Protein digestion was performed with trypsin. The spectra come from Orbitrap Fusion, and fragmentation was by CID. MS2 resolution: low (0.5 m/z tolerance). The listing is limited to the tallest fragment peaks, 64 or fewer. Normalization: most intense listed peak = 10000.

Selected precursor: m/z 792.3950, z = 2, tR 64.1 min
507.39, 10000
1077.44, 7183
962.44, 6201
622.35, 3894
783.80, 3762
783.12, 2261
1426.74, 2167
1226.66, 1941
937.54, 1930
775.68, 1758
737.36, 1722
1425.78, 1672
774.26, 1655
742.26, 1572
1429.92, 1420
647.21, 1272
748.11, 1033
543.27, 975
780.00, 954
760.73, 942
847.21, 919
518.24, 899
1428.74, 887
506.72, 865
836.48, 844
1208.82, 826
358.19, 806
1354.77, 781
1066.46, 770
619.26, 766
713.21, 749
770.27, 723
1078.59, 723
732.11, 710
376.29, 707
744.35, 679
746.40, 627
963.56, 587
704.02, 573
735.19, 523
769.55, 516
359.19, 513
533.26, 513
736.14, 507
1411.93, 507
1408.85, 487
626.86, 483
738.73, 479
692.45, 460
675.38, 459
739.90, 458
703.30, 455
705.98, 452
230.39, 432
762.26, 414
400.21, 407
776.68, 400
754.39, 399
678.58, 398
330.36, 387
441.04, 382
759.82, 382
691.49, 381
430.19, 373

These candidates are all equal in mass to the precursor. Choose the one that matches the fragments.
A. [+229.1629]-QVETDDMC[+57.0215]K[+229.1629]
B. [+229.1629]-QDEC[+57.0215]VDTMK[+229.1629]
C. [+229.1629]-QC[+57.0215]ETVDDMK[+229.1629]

C; [+229.1629]-QC[+57.0215]ETVDDMK[+229.1629].

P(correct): 99%
Ion assignments: a1+ at 330.36; b1+ at 358.19; y1+ at 376.29; y2+ at 507.39; b2+ at 518.24; a3+ at 619.26; y3+ at 622.35; b3+ at 647.21; y4+ at 737.36; b4+ at 748.11; p-H2O++ at 783.80; y5+ at 836.48; b5+ at 847.21; y6+ at 937.54; b6+ at 962.44; b6+ 13C at 963.56; y7+ at 1066.46; b7+ at 1077.44; b7+ 13C at 1078.59; y8+ at 1226.66